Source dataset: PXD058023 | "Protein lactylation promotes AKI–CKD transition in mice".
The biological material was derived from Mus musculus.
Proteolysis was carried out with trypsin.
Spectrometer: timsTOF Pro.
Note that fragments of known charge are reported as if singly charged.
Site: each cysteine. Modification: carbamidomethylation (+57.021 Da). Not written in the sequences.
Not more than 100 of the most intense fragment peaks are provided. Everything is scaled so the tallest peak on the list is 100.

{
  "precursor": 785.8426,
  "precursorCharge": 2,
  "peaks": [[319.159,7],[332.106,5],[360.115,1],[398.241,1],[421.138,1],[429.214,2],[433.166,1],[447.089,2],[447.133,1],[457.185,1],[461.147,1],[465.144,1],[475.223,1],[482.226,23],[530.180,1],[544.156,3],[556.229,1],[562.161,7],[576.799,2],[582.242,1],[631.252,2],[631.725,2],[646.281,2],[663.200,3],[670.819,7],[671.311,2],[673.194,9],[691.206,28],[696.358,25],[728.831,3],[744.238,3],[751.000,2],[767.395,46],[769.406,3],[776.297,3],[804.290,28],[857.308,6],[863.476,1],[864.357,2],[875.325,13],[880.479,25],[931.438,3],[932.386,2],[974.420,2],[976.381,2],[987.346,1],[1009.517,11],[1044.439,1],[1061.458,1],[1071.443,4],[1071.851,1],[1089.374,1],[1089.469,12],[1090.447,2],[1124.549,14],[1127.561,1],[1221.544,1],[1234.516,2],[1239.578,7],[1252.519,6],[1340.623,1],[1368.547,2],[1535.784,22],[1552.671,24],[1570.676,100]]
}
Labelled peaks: {"1570.676": "precursor", "767.395": "y6", "804.290": "b7", "691.206": "b6", "880.479": "y7", "696.358": "y5", "482.226": "y4", "1124.549": "y9", "875.325": "b8", "1089.469": "b9", "1009.517": "y8", "673.194": "b6-H2O", "1239.578": "y10", "670.819": "y11(2+)", "562.161": "b5", "319.159": "y3", "857.308": "b8-H2O", "1252.519": "b10", "332.106": "b3", "1071.443": "b9-H2O", "544.156": "b5-H2O", "776.297": "a7", "1234.516": "b10-H2O", "447.133": "b4", "1340.623": "y11", "1061.458": "a9"}
First choice: DDTDDEIAK(+86.04)YDGK
Assignment confidence: 90%
Close rivals: -
Modifications: hydroxyisobutyrylation on K9 | Formula: C65H99N15O30 | Error: +1.5 ppm | Bonds covered: 9 of 12 | Protein: Calnexin (Canx, P35564) | Location: 92-104 | Measured neutral mass: 1569.671 Da | Stretches of unproven order: D11-K13